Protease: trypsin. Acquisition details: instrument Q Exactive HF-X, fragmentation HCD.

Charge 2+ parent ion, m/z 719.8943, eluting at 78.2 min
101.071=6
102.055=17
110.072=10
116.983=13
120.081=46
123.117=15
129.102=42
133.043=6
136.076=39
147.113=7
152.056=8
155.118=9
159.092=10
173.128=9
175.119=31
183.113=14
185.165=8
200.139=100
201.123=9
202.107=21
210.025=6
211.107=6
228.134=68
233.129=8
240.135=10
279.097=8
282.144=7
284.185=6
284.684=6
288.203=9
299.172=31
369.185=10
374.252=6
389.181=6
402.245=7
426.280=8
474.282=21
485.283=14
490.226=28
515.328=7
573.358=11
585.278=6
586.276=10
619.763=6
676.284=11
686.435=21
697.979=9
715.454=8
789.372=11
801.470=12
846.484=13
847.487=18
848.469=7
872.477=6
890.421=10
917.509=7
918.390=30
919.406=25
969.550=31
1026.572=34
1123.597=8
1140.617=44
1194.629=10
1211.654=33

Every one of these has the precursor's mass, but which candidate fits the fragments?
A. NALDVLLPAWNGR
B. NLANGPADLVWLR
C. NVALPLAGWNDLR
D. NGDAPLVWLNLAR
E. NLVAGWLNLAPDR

Candidate B: NLANGPADLVWLR. b and y ions matched in the spectrum: 3 for A, 12 for B, 2 for C, 1 for D and 3 for E.

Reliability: 99%
Labelled peaks:
y1 175.12
y2 288.20
y3 474.28
y5 686.44
y6 801.47
y8 969.55
y8(2+) 485.28
y9 1026.57
y10 1140.62
y11 1211.65
b2 228.13
b3 299.17
y10-NH3 1123.60
y11-NH3 1194.63
b2-NH3 211.11
b3-NH3 282.14
a2 200.14
imm. W 159.09